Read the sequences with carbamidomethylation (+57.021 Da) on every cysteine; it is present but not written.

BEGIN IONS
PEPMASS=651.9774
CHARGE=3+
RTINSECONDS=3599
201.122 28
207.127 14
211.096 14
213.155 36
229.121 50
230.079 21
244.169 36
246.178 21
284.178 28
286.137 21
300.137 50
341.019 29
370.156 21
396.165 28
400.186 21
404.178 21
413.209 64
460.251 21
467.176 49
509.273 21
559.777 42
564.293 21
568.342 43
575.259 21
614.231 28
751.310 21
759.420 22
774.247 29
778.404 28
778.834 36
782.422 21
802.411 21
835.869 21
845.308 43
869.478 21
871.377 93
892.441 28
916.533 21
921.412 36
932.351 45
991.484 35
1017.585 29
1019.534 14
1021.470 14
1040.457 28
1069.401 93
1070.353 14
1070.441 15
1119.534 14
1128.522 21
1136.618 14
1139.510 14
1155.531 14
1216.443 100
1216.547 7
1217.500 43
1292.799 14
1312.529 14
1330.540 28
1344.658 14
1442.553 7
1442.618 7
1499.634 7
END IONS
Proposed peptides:
1) LVANNLIFHSACFCCK (99%)
Calculated mass: 1952.9059 Da; Cleavages seen: 9 of 15; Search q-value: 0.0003
Fragment assignments: 467.176 [y3], 614.231 [y4], 845.308 [y6], 932.351 [y7], 1069.401 [y8], 1442.618 [y11], 778.834 [y12(2+)], 835.869 [y13(2+)], 871.377 [y14(2+)], 1312.529 [y10-NH3]

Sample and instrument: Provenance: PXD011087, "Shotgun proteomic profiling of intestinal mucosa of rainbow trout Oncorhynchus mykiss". The material is from Oncorhynchus mykiss. The sample: material: posterior intestinal mucosa; treatment: mock exposure (sterile tryptic soya broth); time: 3 days post exposure; extract: FASP tryptic digest. Protein digestion was performed with trypsin. Spectra were acquired on TripleTOF 5600.